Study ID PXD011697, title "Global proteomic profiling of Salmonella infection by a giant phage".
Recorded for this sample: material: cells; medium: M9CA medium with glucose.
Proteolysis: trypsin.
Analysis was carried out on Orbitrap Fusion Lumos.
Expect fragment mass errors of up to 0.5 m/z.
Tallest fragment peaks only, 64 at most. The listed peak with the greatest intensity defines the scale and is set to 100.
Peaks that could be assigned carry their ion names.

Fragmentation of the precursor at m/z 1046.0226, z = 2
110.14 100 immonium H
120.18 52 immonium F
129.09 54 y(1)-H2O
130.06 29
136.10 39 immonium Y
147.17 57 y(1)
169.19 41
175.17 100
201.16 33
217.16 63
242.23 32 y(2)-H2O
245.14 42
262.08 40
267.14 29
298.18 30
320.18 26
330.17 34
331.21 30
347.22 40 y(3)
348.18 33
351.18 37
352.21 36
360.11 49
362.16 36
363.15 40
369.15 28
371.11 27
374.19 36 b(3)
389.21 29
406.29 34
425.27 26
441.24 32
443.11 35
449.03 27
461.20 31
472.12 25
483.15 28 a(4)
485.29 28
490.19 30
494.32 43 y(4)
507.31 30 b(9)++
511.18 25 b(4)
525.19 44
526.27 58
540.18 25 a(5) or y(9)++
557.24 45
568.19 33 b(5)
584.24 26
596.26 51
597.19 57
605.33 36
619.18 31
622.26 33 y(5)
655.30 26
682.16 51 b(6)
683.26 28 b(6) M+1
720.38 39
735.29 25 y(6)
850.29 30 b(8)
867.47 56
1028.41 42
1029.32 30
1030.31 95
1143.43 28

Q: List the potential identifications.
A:
* VNC(cam)HGNPAYLTEIQFSLK (prob. 99%)